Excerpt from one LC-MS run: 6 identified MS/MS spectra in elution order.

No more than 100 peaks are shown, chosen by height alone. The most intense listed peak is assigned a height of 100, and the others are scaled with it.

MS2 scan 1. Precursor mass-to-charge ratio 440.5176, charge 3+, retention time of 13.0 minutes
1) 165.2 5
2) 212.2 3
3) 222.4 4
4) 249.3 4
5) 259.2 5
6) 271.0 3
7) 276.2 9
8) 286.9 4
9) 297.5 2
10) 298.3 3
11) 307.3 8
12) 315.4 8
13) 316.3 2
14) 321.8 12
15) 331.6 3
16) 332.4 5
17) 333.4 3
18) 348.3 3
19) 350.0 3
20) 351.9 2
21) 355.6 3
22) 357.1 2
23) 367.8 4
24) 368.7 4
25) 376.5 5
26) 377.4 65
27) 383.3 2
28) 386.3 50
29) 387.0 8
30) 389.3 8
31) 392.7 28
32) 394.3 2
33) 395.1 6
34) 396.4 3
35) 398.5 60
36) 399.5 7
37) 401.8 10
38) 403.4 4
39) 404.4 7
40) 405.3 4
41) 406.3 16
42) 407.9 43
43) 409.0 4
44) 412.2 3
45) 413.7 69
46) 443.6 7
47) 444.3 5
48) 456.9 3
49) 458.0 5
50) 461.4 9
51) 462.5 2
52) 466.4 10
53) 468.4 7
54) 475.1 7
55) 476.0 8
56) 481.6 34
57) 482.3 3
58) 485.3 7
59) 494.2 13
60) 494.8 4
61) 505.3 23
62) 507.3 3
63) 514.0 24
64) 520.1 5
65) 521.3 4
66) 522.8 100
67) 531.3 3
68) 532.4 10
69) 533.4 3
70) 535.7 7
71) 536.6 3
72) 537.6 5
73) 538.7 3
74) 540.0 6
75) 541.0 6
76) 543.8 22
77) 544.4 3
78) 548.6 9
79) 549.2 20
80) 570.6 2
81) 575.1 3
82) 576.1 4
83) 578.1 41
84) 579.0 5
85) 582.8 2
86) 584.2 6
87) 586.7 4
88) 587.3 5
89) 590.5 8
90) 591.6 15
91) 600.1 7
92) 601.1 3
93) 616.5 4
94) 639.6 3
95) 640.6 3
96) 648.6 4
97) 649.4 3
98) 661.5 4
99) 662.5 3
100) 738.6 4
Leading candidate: M(ox)QGTDEHVVC(cam)K
Certainty: 99%
Calculated monoisotopic mass: 1318.5646 Da; Measured neutral mass: 1318.531 Da
Interpreted peaks: 276.2: b2, 307.3: y2, 321.8: y5++, 386.3: y6++, 406.3: y3, 494.2: y8++, 505.3: y4, 514.0: y9-H2O++, 522.8: y9++, 549.2: b5

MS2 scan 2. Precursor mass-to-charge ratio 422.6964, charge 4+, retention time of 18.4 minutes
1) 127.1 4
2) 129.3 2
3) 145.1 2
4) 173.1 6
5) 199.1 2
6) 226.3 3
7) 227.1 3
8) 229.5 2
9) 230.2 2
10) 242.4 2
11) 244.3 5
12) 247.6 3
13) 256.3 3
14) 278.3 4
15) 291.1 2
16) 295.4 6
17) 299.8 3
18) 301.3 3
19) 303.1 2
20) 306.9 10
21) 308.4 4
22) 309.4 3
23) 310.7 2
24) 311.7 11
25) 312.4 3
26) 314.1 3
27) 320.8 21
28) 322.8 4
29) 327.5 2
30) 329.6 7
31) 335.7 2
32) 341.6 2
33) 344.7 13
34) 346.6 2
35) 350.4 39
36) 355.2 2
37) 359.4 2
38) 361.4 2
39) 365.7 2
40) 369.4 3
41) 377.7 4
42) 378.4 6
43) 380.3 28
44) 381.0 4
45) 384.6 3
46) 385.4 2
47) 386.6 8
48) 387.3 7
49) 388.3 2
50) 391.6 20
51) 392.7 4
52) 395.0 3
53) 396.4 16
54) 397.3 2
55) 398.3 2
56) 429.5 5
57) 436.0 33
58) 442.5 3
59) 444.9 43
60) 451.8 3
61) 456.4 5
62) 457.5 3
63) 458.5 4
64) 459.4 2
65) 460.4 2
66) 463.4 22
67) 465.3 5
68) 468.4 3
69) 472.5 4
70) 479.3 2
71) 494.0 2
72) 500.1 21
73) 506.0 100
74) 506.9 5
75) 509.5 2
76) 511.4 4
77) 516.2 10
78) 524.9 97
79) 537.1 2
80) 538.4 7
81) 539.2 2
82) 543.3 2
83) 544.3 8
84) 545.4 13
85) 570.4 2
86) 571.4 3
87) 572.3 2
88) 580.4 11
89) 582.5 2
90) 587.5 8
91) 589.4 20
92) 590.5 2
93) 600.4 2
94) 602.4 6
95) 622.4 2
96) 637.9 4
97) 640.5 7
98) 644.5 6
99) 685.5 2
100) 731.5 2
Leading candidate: GDKLPEC(cam)EAVC(cam)GKPK
Certainty: 99%
Calculated monoisotopic mass: 1686.8069 Da; Measured neutral mass: 1686.756 Da
Interpreted peaks: 173.1: b2, 320.8: b6++, 350.4: y9+++, 380.3: y7++, 391.6: b7-H2O++, 396.4: b4-H2O, 397.3: b4-H2O isotope, 444.9: y8++, 463.4: y12+++, 506.0: y13+++, 524.9: y9++, 580.4: y10-H2O++, 589.4: y5 or y10++

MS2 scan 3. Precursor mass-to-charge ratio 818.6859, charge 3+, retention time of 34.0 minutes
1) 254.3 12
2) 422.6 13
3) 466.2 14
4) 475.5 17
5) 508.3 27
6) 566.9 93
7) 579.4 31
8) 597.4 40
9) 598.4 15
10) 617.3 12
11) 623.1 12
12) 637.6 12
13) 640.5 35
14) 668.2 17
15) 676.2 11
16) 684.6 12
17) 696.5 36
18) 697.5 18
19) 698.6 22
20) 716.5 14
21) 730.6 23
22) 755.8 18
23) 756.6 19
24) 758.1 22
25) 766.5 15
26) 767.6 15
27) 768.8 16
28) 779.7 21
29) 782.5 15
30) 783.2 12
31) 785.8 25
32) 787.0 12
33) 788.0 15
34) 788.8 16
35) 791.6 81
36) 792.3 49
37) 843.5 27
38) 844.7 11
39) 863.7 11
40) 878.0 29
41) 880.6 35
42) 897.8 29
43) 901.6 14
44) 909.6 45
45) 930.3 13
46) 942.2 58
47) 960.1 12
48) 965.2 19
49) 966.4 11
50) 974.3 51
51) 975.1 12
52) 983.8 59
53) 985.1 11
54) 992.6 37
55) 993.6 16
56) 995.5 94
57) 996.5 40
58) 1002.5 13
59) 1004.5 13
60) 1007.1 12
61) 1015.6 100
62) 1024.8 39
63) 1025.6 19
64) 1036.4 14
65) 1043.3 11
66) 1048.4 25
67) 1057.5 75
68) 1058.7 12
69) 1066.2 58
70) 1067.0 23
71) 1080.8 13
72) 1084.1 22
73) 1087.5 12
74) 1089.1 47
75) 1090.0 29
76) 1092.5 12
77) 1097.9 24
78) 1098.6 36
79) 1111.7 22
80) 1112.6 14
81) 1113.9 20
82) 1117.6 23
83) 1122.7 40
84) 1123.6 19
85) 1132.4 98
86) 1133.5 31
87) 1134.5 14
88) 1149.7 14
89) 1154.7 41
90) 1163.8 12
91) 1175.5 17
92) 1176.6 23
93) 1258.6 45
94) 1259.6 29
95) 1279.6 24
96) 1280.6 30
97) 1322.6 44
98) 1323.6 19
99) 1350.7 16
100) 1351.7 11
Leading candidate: RPEVDVM(ox)C(cam)TAFHDNEETFLK
Certainty: 99%
Calculated monoisotopic mass: 2453.0991 Da; Measured neutral mass: 2453.036 Da
Interpreted peaks: 254.3: b2, 508.3: y4, 566.9: y9++, 579.4: b10-H2O++ or b5-H2O, 597.4: b5, 598.4: b5 isotope, 640.5: y10++, 676.2: y11++, 696.5: b6, 697.5: b6 isotope, 730.6: b12++, 766.5: y6, 788.0: b13++, 843.5: b7, 844.7: b7 isotope, 880.6: y7, 909.6: b15++, 974.3: b16++, 995.5: y8, 996.5: y8 isotope, 1015.6: b17-H2O++, 1024.8: b17++, 1087.5: b9-NH3, 1132.4: y9, 1133.5: y9 isotope, 1149.7: y19++, 1154.7: b19++, 1175.5: b10, 1279.6: y10, 1322.6: b11, 1323.6: b11 isotope, 1350.7: y11, 1351.7: y11 isotope

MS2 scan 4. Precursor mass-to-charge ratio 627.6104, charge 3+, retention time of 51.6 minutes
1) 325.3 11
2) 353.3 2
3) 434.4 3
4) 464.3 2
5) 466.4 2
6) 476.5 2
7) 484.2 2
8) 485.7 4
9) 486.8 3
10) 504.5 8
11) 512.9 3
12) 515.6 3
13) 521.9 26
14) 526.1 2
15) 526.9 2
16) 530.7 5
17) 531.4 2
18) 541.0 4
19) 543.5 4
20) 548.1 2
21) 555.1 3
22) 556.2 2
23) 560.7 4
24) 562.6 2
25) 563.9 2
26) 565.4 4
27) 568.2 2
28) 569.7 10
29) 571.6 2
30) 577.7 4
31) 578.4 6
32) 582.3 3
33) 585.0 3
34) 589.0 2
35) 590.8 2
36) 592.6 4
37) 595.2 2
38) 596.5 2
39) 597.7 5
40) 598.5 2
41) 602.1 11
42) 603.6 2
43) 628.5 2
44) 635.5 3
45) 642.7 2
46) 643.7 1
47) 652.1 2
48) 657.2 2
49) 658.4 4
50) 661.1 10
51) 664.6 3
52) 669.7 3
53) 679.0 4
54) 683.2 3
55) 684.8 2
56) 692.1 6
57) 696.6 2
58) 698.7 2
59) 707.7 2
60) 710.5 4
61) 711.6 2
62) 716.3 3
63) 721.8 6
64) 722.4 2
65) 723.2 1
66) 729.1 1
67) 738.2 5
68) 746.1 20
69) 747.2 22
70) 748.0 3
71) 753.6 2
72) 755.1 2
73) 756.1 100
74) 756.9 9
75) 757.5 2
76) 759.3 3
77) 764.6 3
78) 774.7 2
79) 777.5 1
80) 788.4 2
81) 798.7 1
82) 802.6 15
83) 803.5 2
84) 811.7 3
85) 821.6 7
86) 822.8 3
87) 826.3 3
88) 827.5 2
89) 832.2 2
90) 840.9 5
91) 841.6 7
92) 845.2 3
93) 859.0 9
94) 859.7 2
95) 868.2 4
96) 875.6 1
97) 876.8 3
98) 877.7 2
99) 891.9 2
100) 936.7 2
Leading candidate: EAGIPEFYDYDVALIK plus a calcium ion in place of two protons (+37.947 Da), site not determined
Certainty: 90%
Measured neutral mass: 1879.809 Da
Interpreted peaks: 521.9: b9-H2O++, 543.5: y5, 569.7: y9++, 658.4: y6, 661.1: b11-H2O++, 746.1: b13-H2O++, 747.2: y12-H2O++ or y12-NH3++, 756.1: y12++, 802.6: b14-H2O++, 821.6: y7, 859.0: b15-H2O++

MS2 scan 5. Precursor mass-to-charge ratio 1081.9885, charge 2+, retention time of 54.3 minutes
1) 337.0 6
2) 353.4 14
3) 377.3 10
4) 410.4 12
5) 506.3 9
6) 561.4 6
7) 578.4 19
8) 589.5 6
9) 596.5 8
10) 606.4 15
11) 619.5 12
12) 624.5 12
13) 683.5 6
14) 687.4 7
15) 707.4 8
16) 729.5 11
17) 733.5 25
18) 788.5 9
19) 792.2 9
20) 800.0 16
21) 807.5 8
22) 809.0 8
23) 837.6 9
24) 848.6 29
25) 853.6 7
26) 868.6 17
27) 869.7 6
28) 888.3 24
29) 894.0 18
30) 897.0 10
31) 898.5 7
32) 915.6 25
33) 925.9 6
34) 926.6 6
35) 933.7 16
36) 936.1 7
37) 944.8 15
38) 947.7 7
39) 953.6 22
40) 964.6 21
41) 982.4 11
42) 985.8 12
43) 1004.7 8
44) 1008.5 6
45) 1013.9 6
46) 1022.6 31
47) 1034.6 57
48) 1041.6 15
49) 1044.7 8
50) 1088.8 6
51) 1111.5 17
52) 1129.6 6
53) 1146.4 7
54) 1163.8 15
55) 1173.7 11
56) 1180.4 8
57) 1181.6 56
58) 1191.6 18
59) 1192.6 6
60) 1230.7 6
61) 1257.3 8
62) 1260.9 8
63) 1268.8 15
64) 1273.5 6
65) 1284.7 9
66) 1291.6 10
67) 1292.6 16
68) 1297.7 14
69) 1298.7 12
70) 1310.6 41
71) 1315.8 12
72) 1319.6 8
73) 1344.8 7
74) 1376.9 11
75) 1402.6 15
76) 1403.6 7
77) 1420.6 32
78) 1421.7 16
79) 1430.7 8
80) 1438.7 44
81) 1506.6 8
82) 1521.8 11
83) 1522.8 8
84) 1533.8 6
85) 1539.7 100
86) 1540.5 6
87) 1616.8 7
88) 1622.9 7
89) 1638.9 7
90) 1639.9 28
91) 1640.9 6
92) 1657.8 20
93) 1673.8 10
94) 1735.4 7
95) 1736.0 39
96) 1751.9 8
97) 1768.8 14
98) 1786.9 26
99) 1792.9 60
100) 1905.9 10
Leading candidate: EQLGPVTQEFWDNLEKET
Certainty: 99%
Calculated monoisotopic mass: 2162.0168 Da; Measured neutral mass: 2161.962 Da
Interpreted peaks: 353.4: b3-H2O, 377.3: y3, 410.4: b4-H2O, 506.3: y4, 596.5: a6, 606.4: b6-H2O, 619.5: y5, 624.5: b6, 707.4: b7-H2O, 733.5: y6, 848.6: y7, 853.6: b8, 868.6: y14++, 897.0: y15++, 953.6: y16++, 964.6: b9-H2O, 982.4: b9, 1022.6: b17++, 1034.6: y8, 1111.5: b10-H2O, 1129.6: b10, 1181.6: y9, 1292.6: y10-H2O, 1297.7: b11-H2O, 1310.6: y10, 1315.8: b11, 1430.7: b12, 1438.7: y11, 1521.8: y12-H2O, 1522.8: y12-H2O isotope, 1539.7: y12, 1540.5: y12 isotope, 1638.9: y13, 1639.9: b14-H2O, 1657.8: b14, 1736.0: y14, 1768.8: b15-H2O, 1786.9: b15, 1792.9: y15, 1905.9: y16

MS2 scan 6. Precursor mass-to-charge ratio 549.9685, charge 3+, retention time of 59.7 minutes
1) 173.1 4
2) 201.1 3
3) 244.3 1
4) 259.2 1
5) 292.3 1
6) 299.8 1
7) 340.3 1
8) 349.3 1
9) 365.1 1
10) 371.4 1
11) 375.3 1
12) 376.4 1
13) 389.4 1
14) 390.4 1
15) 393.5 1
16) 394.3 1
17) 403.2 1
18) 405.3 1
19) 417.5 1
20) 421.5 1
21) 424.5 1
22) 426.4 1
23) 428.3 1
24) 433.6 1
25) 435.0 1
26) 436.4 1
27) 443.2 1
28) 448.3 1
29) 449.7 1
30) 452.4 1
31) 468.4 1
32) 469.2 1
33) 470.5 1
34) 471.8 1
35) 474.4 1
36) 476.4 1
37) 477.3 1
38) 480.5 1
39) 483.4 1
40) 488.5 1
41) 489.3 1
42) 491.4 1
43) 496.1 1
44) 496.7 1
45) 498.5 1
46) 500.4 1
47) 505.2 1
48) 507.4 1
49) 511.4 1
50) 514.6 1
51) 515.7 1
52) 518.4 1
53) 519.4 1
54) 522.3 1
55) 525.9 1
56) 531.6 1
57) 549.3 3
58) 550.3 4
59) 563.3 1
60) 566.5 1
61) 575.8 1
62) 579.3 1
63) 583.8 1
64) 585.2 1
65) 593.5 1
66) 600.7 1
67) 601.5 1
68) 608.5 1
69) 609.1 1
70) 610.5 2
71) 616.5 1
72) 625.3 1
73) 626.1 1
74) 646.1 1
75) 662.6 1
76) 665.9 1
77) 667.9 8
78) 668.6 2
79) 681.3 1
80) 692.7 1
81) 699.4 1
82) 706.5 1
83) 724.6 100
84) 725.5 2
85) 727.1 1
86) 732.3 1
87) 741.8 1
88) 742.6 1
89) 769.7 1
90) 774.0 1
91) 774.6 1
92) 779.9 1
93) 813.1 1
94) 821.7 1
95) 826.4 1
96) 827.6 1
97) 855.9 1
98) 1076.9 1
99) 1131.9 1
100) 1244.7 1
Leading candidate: TVIDEIRDLLYIGK
Certainty: 90%
Calculated monoisotopic mass: 1646.9243 Da; Measured neutral mass: 1646.884 Da
Interpreted peaks: 173.1: a2, 201.1: b2, 610.5: y10++, 667.9: y11++, 724.6: y12++

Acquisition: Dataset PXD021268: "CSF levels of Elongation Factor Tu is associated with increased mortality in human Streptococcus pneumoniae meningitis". The analysed material came from Homo sapiens. CSF protein normalised to 200 µg/ml, pelleted, RapiGest denaturation, DTT/iodoacetamide, trypsin digestion; nano RPLC C18 (60 or 180 min gradients) on LTQ Orbitrap Velos, positive mode, data-dependent Top20 CID. Recorded for this sample: material: cerebrospinal fluid; clinical group: pneumococcal meningitis; time: hospital admission, before antibiotics. The digesting enzyme was trypsin. Fragmentation was carried out by CID. MS2 resolution: low (0.5 m/z tolerance).